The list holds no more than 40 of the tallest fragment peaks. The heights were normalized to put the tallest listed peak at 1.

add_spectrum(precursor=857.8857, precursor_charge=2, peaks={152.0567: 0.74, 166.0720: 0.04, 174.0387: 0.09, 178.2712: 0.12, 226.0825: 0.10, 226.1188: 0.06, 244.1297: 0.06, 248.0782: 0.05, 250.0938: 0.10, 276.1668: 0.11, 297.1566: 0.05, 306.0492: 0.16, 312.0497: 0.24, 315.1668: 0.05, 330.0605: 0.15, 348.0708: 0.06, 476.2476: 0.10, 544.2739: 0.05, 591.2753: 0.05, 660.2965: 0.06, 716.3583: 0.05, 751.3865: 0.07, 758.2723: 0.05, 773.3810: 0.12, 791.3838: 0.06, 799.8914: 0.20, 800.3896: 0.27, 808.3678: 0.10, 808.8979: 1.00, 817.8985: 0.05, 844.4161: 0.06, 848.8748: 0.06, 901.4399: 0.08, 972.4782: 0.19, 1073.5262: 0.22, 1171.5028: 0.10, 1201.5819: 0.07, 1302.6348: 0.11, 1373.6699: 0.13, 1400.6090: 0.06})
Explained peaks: 276.1668 y2 +TR, 476.2476 y4 +AE, 591.2753 y5 +D, 758.2723 y6 +S(ph), 1171.5028 y10, 1400.6090 y12 +TQ, 244.1297 b2 +DK, 315.1668 b3 +A, 544.2739 b5 +TQ, 716.3583 b7 +TA, 844.4161 b8 +Q, 660.2965 y6-H3PO4, 773.3810 y7-H3PO4, 901.4399 y8-H3PO4, 972.4782 y9-H3PO4, 1073.5262 y10-H3PO4, 1201.5819 y11-H3PO4, 1302.6348 y12-H3PO4, 1373.6699 y13-H3PO4, 751.3865 y14-H3PO4^2, 226.1188 b2-H2O, 297.1566 b3-H2O, 808.8979 p-H3PO4^2, 848.8748 p-H2O^2
Possible peptides:
#1 DKATQTAQIS(ph)DAETR (confident, 99%)
Theoretical neutral mass: 1713.7571 Da
Precursor error: -0.1 ppm
Residues the ladder does not order: D1-K2, T4-Q5, T6-A7, A12-E13, T14-R15

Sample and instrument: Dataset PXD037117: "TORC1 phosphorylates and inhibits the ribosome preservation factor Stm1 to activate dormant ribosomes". The study's record names Saccharomyces cerevisiae and Homo sapiens. The mass spectrometer used for acquisition was Orbitrap Fusion Lumos.